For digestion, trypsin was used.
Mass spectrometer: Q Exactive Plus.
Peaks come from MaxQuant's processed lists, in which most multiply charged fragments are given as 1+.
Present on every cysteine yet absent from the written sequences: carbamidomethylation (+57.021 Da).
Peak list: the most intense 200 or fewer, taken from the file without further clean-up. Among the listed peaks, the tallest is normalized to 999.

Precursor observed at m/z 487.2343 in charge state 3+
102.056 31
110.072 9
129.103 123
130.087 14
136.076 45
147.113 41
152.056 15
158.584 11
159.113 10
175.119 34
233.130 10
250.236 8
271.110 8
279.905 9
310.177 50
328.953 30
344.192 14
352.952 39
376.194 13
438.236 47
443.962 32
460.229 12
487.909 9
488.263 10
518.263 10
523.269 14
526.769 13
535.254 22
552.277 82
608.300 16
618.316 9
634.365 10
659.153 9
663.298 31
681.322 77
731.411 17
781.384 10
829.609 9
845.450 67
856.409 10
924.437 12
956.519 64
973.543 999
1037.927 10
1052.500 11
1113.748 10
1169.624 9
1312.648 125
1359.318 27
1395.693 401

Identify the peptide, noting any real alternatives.
M(ox)PYKGSVENGAYK
Match probability: 99%

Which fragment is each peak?
147.113 y1 +K, 310.177 y2 +Y, 438.236 y4 +GA, 552.277 y5 +N, 681.322 y6 +E, 924.437 y9 +GSV, 526.769 y10^2+ +K, 608.300 y11^2+ +Y, 1312.648 y12 +P, 129.103 y1-18, 130.087 y1-17, 535.254 y5-17, 663.298 y6-18, 518.263 y10-17^2+, 102.056 immonium E, 136.076 immonium Y